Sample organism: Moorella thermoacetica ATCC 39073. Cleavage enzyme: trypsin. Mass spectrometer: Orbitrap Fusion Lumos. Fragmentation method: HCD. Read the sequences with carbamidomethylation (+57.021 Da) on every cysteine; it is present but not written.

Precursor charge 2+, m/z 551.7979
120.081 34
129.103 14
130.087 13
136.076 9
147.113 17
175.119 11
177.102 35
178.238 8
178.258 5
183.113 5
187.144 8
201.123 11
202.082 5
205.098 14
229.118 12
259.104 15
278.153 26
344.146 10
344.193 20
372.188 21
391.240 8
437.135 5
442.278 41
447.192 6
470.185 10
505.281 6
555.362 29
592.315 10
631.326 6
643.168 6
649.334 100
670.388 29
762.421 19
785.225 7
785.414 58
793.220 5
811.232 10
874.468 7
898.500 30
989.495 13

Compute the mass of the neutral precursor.
First m/z − 1.00728, then × 2: 1101.581 Da.

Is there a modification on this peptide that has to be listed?
None to report.

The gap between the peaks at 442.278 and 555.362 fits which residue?
Delta = 113.084; match: leucine or isoleucine (L/I) (residue mass 113.084).

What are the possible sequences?
#1 GFLDDLPVAR [99%]

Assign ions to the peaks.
[(120.081, "immonium F"), (175.119, "y_1"), (177.102, "a_2"), (201.123, "int(LD-CO)"), (205.098, "b_2"), (229.118, "int(LD)"), (344.146, "int(LDD)"), (442.278, "y_4"), (555.362, "y_5"), (670.388, "y_6"), (785.414, "y_7"), (898.500, "y_8")]

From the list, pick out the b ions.
b2.

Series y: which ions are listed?
y1, y4, y5, y6, y7 and y8.

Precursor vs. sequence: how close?
Theoretical m/z = 551.7982, thus error = -0.6 ppm.

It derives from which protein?
ATP synthase subunit alpha (atpA, Q2RFX7), residues 444 to 453 (shared; other genes: 1).